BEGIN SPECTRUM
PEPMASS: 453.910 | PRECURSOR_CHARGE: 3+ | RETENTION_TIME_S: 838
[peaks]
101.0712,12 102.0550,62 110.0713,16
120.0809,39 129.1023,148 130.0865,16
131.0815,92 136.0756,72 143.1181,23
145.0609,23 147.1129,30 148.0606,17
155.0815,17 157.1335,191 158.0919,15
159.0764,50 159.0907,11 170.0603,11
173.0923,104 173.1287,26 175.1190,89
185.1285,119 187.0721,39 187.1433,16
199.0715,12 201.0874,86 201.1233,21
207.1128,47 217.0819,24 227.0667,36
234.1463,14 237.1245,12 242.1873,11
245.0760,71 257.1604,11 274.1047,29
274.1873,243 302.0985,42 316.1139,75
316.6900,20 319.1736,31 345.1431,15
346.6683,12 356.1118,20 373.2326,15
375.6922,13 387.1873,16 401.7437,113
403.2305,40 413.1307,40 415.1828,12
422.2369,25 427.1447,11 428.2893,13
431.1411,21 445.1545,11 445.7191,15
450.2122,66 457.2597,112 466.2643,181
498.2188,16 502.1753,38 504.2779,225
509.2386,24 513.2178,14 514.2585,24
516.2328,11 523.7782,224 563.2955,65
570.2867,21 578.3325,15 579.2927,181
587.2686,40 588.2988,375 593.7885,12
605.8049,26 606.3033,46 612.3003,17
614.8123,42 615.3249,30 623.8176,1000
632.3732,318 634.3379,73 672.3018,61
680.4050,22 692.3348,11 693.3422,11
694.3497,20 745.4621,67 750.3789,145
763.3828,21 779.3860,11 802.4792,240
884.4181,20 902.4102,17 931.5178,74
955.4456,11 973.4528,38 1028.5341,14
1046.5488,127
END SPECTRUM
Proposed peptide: IAEDEGIKTEVR
Confidence: 0.99
Modified residues: none; Elemental formula: C57H98N16O22; Explained intensity: 72%; Cleavages seen: 11 of 11; Residues whose order the peaks leave open: none
What each peak is: y1+ 175.12 | y2+ 274.19 | y3+ 403.23 | y4+ 504.28 | y5+ 632.37 | y5++ 316.69 | y6+ 745.46 | y6++ 373.23 | y7+ 802.48 | y7++ 401.74 | y8+ 931.52 | y8++ 466.26 | y9+ 1046.55 | y9++ 523.78 | y10++ 588.30 | y11++ 623.82 | b2+ 185.13 | y1-NH3+ 158.09 | y2-NH3+ 257.16 | y8-H2O++ 457.26 | y9-H2O+ 1028.53 | y10-H2O++ 579.29 | y11-H2O++ 614.81 | a2+ 157.13 | int. EG-CO 159.08 | int. AE-CO 173.09 | int. EG 187.07 | int. AE 201.09 | int. ED-CO 217.08 | int. ED-H2O 227.07 | int. IK 242.19 | int. ED 245.08 | int. DEG 302.10 | int. AED 316.11 | int. DEGI 415.18 | int. EDEG 431.14 | int. AEDE 445.15 | Imm-E 102.06

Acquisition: The study's record names Cellulophaga lytica and Pseudosulfitobacter pseudonitzschiae. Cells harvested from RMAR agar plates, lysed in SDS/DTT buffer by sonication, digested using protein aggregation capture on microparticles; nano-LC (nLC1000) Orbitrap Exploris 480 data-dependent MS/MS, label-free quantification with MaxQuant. Proteins were digested with trypsin. Acquisition details: instrument Orbitrap Exploris 480, fragmentation HCD.